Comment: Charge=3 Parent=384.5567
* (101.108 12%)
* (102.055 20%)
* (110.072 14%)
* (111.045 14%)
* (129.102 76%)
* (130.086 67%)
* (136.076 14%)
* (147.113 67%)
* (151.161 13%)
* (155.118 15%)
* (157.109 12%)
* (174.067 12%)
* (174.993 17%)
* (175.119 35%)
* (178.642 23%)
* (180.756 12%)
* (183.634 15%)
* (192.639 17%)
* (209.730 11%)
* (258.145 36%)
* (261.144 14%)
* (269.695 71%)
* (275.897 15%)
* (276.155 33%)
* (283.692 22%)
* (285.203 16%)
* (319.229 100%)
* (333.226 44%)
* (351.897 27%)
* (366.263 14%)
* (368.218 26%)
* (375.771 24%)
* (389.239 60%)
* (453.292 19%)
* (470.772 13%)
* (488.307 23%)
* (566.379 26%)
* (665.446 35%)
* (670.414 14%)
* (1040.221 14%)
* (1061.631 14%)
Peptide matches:
1) RKVS[+79.9663]LVLEK: secure
Formula: C48H91N14O16P
Precursor mass error: +0.7 ppm
Bond coverage: 6 of 8
Source protein: Cingulin (CGN, Q9P2M7)
Annotated peaks: y(1) +K = 147.113; y(2) +E = 276.155; y(3) +L = 389.239; y(4) +V = 488.307; b(2) +RK = 285.203; b(3)^2 +V = 192.639; y(1)-H2O = 129.102; y(1)-NH3 = 130.086; y(2)-H2O = 258.145; y(6)-H3PO4 = 670.414; b(3)-H2O = 366.263; b(3)-H2O^2 = 183.634; b(4)-H3PO4 = 453.292; b(5)-H3PO4 = 566.379; b(5)-H3PO4^2 = 283.692; b(6)-H3PO4 = 665.446; b(6)-H3PO4^2 = 333.226; p-H3PO4^3 = 351.897; imm K = 101.108; imm E = 102.055

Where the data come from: The sample was obtained from Homo sapiens. Sample conditions: material: cultured cells (cell line). The peptides were measured on Q Exactive HF.